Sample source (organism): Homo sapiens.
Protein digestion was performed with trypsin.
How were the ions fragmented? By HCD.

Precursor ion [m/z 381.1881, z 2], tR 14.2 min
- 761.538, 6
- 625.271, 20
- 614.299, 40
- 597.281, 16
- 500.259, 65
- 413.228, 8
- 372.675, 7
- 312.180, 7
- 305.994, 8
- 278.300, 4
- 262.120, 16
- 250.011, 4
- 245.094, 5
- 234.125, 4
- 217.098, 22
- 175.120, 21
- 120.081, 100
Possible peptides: {"FNSTHR": 0.99}
Chemical formula: C32H48N12O10; Calculated mass: 760.3616 Da; Precursor error: +0.0 ppm; Bond coverage: 5 of 5; Species: Homo sapiens; Neutral mass: 760.362 Da; Stretches of unproven order: none
What each peak is: 120.081: F immonium; 175.120: y1; 234.125: a2; 245.094: b2-NH3; 262.120: b2; 312.180: y2; 372.675: p-NH3++; 413.228: y3; 500.259: y4; 597.281: y5-NH3; 614.299: y5